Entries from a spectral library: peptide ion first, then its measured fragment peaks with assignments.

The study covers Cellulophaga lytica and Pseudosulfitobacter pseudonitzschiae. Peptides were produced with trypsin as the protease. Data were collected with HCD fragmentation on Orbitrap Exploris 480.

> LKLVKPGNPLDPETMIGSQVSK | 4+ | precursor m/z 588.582
101.071; 231 (imm. Q)
102.055; 81 (imm. E)
104.053; 331 (imm. M)
120.081; 63
129.102; 581 (y1-H2O)
143.118; 56
147.113; 103 (y1)
157.097; 359
175.119; 81
183.149; 217
187.144; 97
200.140; 62
205.101; 606
211.144; 95
217.137; 69
219.150; 58
227.103; 109
233.096; 228
234.145; 106 (y2)
242.186; 137 (b2)
244.094; 78
260.197; 74
273.120; 67 (int(GSQ))
303.177; 135
310.140; 158 (int(PET-H2O))
326.171; 80 (int(PLD))
328.151; 90 (int(PET))
333.213; 66 (y3)
342.129; 57 (int(DPE))
402.246; 332
454.337; 72 (b4)
463.747; 278
472.752; 105
476.179; 73
515.331; 286
538.271; 57
548.305; 128 (y5)
573.923; 64
579.784; 78
594.289; 167 (int(PGNPLD))
601.318; 124
605.326; 999 (y6)
607.339; 58
616.371; 81
617.355; 68
701.409; 537 (b13++)
718.411; 524 (y7)
722.387; 93
742.929; 157 (b14-H2O++)
745.409; 76
751.938; 179 (b14++)
775.327; 203
789.924; 61
816.437; 625
821.453; 56
849.450; 179 (y8)
927.471; 180
929.541; 82
934.540; 165
944.497; 892
950.500; 116 (y9)
965.513; 227
1060.691; 59 (b10)
1175.714; 195 (b11)
Posterior probability: 99%

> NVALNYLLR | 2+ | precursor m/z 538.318
127.087; 37
129.102; 13
141.102; 52
157.134; 13 (int(AL-CO))
169.097; 75
175.119; 50 (y1)
185.129; 11 (int(AL))
186.107; 10
186.124; 599 (a2)
197.093; 12 (b2-NH3)
201.124; 12
214.119; 239 (b2)
251.104; 17
268.129; 23 (b3-NH3)
271.178; 10 (y2-NH3)
285.156; 97 (b3)
288.203; 26 (y2)
299.172; 15 (int(ALN))
384.261; 10 (y3-NH3)
391.197; 21 (int(LNY))
401.287; 27 (y3)
462.236; 21 (int(ALNY))
486.288; 26
564.350; 73 (y4)
661.369; 18 (y5-NH3)
678.394; 220 (y5)
774.458; 10 (y6-NH3)
791.478; 304 (y6)
845.489; 20 (y7-NH3)
862.515; 999 (y7)
961.575; 11 (y8)
971.568; 141
Posterior probability: 99%